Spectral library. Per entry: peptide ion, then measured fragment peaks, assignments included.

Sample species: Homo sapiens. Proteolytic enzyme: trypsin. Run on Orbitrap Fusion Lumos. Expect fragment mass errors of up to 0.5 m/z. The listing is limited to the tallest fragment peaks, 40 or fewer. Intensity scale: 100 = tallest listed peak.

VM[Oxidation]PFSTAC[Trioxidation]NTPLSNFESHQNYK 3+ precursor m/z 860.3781
247.1 16 b2
491.3 76 b4
492.4 24 b4 13C
578.3 36 b5
579.3 19
627.4 16 y10²⁺
649.1 16
679.3 33 b6
714.4 17
715.3 15
732.6 100 y12²⁺
733.3 24
745.5 19
746.4 17
750.4 52 b7
751.4 21 b7 13C
769.2 17
776.4 22 y6
783.2 23 y13²⁺
840.2 20 y14²⁺
840.9 15
842.3 62
843.3 46
844.1 33
870.2 23
871.3 22
915.6 31 y15²⁺
916.3 14
951.5 28
1015.4 16 b9
1045.2 51 y18²⁺
1099.5 15 b10-NH3
1100.7 13
1116.5 83 b10
1117.5 41 b10 13C
1118.7 16
1158.1 21 y20-H2O²⁺
1159.2 18
1166.9 34 y20²⁺
1167.7 87
Match confidence: probable